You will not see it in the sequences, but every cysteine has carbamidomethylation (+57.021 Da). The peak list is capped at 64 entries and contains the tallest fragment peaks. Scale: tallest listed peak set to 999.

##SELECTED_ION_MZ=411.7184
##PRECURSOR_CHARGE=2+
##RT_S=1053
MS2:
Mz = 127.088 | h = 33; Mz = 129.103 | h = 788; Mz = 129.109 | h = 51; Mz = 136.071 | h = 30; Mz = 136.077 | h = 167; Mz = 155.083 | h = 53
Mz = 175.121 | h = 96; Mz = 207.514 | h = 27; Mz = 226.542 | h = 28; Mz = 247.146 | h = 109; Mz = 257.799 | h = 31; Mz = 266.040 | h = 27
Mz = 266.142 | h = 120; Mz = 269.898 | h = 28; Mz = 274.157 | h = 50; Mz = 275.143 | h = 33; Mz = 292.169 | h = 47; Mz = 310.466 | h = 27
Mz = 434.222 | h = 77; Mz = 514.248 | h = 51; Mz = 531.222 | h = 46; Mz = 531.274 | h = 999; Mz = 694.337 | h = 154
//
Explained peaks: 175.12 = y1 | 434.22 = y4 | 531.27 = y5 | 266.14 = y5^2 | 694.34 = y6 | 292.17 = b2 | 514.25 = y5-NH3 | 274.16 = b2-H2O | 275.14 = b2-NH3 | 127.09 = int PG-CO | 155.08 = int PG | 136.08 = imm(Y)
Suggested sequence: KYPGMAR
Match confidence: 99%
Matched intensity: 61%; Bonds covered: 4 of 6; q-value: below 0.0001; Protein match: SWI/SNF-related matrix-associated actin-dependent regulator of chromatin subfamily B member 1-A isoform X1 (LOC113503098, A0A7E5WKR5); Taxon: Trichoplusia ni

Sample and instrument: Sample origin: Trichoplusia ni. Experimental condition: strain: High Five cells; material: purified recombinant human UBR4/KCMF1/CALM1 complex with copurified insect proteins; extract: HisTrap affinity and size-exclusion purification. The sample was digested using trypsin. Fragmentation was carried out by HCD, with Orbitrap Exploris 480 as the instrument.